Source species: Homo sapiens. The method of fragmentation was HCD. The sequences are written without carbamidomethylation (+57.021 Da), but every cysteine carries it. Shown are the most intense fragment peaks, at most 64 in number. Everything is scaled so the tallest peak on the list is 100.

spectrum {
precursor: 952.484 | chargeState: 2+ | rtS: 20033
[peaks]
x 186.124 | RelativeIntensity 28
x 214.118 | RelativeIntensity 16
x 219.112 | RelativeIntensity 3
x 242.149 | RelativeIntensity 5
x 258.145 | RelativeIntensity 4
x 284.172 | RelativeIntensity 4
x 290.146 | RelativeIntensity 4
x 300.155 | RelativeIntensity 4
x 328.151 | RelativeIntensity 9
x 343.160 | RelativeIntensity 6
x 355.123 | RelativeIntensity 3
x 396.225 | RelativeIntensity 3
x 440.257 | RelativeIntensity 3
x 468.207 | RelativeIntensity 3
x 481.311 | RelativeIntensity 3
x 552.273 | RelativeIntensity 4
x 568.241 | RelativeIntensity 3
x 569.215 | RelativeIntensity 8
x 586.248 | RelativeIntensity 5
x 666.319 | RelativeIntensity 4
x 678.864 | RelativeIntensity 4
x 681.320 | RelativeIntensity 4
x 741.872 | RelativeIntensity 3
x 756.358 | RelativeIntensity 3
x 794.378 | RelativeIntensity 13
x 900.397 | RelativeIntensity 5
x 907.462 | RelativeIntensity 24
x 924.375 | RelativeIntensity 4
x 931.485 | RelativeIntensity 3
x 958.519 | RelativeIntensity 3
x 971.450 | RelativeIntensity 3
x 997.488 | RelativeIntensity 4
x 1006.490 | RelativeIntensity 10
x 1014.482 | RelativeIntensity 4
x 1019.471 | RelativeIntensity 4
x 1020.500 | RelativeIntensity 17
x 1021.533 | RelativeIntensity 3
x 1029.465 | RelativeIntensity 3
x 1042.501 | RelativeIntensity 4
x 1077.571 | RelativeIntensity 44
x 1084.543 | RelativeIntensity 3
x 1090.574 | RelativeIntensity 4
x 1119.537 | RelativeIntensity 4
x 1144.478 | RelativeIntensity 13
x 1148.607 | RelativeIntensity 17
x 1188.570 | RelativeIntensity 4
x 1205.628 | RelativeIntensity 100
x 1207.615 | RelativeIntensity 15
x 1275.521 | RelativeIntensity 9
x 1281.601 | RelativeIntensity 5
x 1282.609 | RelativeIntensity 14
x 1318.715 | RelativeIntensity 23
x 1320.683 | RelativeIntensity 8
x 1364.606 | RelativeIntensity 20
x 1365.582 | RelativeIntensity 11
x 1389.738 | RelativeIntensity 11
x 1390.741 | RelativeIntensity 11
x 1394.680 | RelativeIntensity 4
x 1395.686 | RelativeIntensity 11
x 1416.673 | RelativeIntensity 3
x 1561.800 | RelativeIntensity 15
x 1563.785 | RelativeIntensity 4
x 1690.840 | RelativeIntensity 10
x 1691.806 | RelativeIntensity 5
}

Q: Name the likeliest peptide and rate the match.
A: NVEGDALGAGLLQNYVDR (0.99)

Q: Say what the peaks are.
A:
| m/z | ion |
|---|---|
| 186.124 | a(2) |
| 214.118 | b(2) |
| 242.149 | int(LQ) |
| 290.146 | y(2) |
| 300.155 | int(DAL) |
| 343.160 | b(3) |
| 552.273 | y(4) |
| 568.241 | b(6)-H2O |
| 569.215 | b(6)-NH3 |
| 586.248 | b(6) |
| 666.319 | y(5) |
| 681.320 | b(7)-H2O |
| 756.358 | b(8) |
| 794.378 | y(6) |
| 907.462 | y(7) |
| 997.488 | b(11) |
| 1077.571 | y(9) |
| 1148.607 | y(10) |
| 1205.628 | y(11) |
| 1318.715 | y(12) |
| 1389.738 | y(13) |
| 1390.741 | y(13) M+1 |
| 1561.800 | y(15) |
| 1690.840 | y(16) |

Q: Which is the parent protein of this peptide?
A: Neutral amino acid transporter B(0) (SLC1A5, Q15758), residues 471 to 488.

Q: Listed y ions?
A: y2, y4, y5, y6, y7, y9, y10, y11, y12, y13, y15 and y16.

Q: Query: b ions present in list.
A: b2, b3, b6, b8 and b11.

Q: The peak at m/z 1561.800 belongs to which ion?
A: mz=1561.800; ion=y(15); description=the last 15 residues (GDALGAGLLQNYVDR), charge 1+